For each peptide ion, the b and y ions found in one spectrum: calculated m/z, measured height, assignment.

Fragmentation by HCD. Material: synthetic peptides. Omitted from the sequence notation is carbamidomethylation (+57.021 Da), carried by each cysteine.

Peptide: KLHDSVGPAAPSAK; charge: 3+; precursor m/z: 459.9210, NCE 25
147.113 4 y1
190.126 1 b3++
201.621 4 y4++
218.150 2 y2
237.140 1 y5++
242.186 1 b2
247.640 3 b4++
272.658 1 y6++
291.156 8 b5++
305.182 3 y3
321.184 100 y7++
340.690 22 b6++
349.695 50 y8++
369.201 35 b7++
379.245 4 b3
399.229 2 y9++
402.235 43 y4
417.727 13 b8++
442.745 1 y10++
453.246 19 b9++
473.272 30 y5
488.764 10 b10++
494.272 5 b4
500.259 1 y11++
537.291 1 b11++
544.309 50 y6
568.788 5 y12++
580.807 1 b12++
581.304 10 b5
616.325 1 b13++
625.330 2 y13++
641.362 44 y7
680.373 28 b6
698.383 46 y8
737.394 33 b7
797.452 2 y9
884.484 1 y10
905.484 2 b9
976.521 2 b10
999.511 1 y11

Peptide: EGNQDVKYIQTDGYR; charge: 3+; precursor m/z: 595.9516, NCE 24
175.119 3 y1
187.071 3 b2
255.619 1 y4++
301.114 4 b3
306.143 10 y5++
338.182 2 y2
370.172 12 y6++
395.204 24 y3
426.714 6 y7++
429.173 3 b4
467.717 5 b8++
508.246 3 y8++
510.231 29 y4
524.259 2 b9++
544.200 3 b5
572.293 29 y9++
588.288 3 b10++
611.278 100 y5
621.828 29 y10++
638.812 1 b11++
643.268 4 b6
679.341 49 y11++
696.326 1 b12++
739.337 86 y6
743.370 17 y12++
771.363 3 b7
800.392 11 y13++
828.902 7 y14++
852.421 8 y7
934.427 10 b8
1015.484 7 y8
1047.510 4 b9
1143.579 1 y9
1175.569 1 b10

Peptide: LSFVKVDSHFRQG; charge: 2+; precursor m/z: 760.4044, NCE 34
201.123 21 b2
348.192 32 b3
360.199 16 y3
447.260 11 b4
473.230 8 y8++
507.267 21 y4
507.274 21 b9++
537.278 34 y9++
586.812 13 y10++
644.326 14 y5
660.346 11 y11++
674.424 9 b6
703.862 10 y12++
731.358 95 y6
846.385 86 y7
945.454 100 y8
1073.549 87 y9
1172.617 21 y10

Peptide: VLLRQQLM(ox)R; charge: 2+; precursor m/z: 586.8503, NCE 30
175.119 100 y1
213.160 59 b2
482.345 23 b4
537.316 9 y8++
691.356 12 y5
738.462 9 b6
851.546 42 b7
998.582 33 b8

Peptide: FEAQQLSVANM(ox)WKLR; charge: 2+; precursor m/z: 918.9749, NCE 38
175.119 40 y1
277.118 100 b2
288.203 18 y2
348.155 35 b3
416.298 16 y3
476.214 15 b4
602.377 16 y4
604.273 6 b5
863.456 9 y6
934.493 17 y7
1033.561 11 y8
1120.593 24 y9
1233.677 16 y10
1361.736 6 y11

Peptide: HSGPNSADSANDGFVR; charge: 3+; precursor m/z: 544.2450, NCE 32
175.119 22 y1
225.098 12 b2
247.111 5 b5++
274.187 13 y2
282.120 19 b3
290.627 18 b6++
326.146 7 b7++
354.177 2 y6++
379.172 2 b4
383.659 4 b8++
421.256 8 y3
427.175 6 b9++
433.212 1 y8++
478.277 79 y4
493.215 44 b5
526.244 1 y10++
580.247 51 b6
593.304 46 y5
651.284 22 b7
707.347 100 y6
766.311 34 b8
778.384 33 y7
853.344 13 b9
865.416 37 y8
924.381 7 b10
980.443 53 y9
1051.480 3 y10
1153.450 1 b12
1210.472 2 b13